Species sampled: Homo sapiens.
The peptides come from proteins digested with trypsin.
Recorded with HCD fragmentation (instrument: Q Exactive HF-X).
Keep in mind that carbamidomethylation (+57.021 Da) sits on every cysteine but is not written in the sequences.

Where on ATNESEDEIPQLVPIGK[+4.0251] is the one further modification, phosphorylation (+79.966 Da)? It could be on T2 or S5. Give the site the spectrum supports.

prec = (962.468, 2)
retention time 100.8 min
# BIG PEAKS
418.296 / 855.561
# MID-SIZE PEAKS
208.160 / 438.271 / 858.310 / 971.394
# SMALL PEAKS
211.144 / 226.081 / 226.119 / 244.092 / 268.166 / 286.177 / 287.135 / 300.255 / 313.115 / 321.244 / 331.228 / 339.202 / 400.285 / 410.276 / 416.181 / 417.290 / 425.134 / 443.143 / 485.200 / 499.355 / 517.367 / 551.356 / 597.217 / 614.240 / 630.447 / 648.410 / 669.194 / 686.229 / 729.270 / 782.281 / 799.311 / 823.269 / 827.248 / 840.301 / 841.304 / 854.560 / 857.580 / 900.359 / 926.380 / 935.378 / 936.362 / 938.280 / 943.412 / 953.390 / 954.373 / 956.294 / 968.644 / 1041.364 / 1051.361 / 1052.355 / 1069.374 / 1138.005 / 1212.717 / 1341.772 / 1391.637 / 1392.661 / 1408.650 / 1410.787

What is seen for b3 at 287.135 and b4 at 416.181 fits S5 and does not fit T2. Site = S5; peptide = ATNES[+79.9663]EDEIPQLVPIGK[+4.0251].

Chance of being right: 0.99
Peak identities:
y2	208.160
y3	321.244
y4	418.296
y5	517.367
y6	630.447
y8	855.561
y9	968.644
y11	1212.717
y12	1341.772
b3	287.135
b4	416.181
b7	827.248
b8	956.294
b9	1069.374
y4-H2O	400.285
y13-H3PO4	1410.787
b5-H3PO4	485.200
b6-H3PO4	614.240
b7-H3PO4	729.270
b8-H3PO4	858.310
b8-H2O	938.280
b9-H3PO4	971.394
b9-H2O	1051.361
b9-NH3	1052.355
b13-H3PO4	1408.650
int. IP	211.144
int. NE-H2O	226.081
int. PQ	226.119
int. NE	244.092
int. PIG	268.166
int. IPQ	339.202
int. PQLV	438.271
int. PQLVPI	648.410